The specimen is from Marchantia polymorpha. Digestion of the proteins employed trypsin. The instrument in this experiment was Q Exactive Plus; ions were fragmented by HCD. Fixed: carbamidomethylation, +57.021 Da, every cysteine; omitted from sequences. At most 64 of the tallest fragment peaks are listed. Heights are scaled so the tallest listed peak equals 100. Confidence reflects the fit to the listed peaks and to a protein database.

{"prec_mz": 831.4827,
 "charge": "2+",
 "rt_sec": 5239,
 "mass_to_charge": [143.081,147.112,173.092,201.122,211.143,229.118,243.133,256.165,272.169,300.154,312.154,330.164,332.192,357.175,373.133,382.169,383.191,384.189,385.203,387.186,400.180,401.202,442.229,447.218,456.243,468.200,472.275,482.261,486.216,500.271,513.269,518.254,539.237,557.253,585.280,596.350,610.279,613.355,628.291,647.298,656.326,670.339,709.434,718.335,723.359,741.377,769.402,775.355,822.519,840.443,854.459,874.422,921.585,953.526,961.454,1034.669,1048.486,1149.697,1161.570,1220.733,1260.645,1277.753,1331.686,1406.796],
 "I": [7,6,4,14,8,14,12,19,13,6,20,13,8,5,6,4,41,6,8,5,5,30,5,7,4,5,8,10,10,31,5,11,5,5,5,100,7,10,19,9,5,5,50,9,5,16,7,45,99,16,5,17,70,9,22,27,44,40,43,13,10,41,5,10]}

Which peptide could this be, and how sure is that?
AALEGADLVIIPAGVPR (confidence 99%)

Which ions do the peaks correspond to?
y(2)	272.169
y(6)	596.350
y(7)	709.434
y(8)	822.519
y(9)	921.585
y(10)	1034.669
y(11)	1149.697
y(12)	1220.733
y(13)	1277.753
y(14)	1406.796
b(2)	143.081
b(3)	256.165
b(4)	385.203
b(5)	442.229
b(6)	513.269
b(7)	628.291
b(8)	741.377
b(9)	840.443
b(10)	953.526
b(7)-H2O	610.279
b(8)-H2O	723.359
DL-CO internal	201.122
IP internal	211.143
DL internal	229.118
LE internal	243.133
LEG internal	300.154
GADL internal	357.175
EGAD internal	373.133